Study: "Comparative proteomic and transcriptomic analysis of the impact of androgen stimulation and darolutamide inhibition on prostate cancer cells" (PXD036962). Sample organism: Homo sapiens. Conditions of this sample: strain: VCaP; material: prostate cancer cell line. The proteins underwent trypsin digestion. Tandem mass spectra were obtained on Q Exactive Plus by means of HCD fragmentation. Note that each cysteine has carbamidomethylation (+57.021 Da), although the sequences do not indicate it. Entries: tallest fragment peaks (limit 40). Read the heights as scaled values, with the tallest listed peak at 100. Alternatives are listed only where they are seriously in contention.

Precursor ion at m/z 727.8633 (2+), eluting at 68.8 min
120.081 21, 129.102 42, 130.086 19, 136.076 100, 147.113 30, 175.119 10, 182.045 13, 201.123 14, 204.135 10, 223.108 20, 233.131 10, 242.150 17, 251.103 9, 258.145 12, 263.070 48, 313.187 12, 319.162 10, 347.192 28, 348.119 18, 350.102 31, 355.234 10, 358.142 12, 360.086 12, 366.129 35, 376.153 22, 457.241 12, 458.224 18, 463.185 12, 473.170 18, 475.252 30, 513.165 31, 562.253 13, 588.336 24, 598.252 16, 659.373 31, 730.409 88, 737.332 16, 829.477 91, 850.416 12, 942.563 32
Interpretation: YSDM(+15.99)IVAAIQAEK
Certainty: 99%
Modified residues: oxidation on M4
Intensity explained: 83%
Backbone bonds with an ion: 10 of 12
Ion assignments:
120.081 21 n/a, 129.102 42 y1-H2O, 130.086 19 y1-NH3, 136.076 100 immonium Y, 147.113 30 y1, 175.119 10 n/a, 182.045 13 n/a, 201.123 14 n/a, 204.135 10 n/a, 223.108 20 a2, 233.131 10 n/a, 242.150 17 IQ internal, 251.103 9 b2, 258.145 12 y2-H2O, 263.070 48 DM(+15.99) internal, 313.187 12 AIQ internal, 319.162 10 n/a, 347.192 28 y3, 348.119 18 b3-H2O, 350.102 31 SDM(+15.99) internal, 355.234 10 IVAA internal, 358.142 12 n/a, 360.086 12 n/a, 366.129 35 b3, 376.153 22 DM(+15.99)I internal, 457.241 12 y4-H2O, 458.224 18 y4-NH3, 463.185 12 SDM(+15.99)I internal, 473.170 18 n/a, 475.252 30 y4, 513.165 31 b4, 562.253 13 b5-CH4SO, 588.336 24 y5, 598.252 16 n/a, 659.373 31 y6, 730.409 88 y7, 737.332 16 n/a, 829.477 91 y8, 850.416 12 n/a, 942.563 32 y9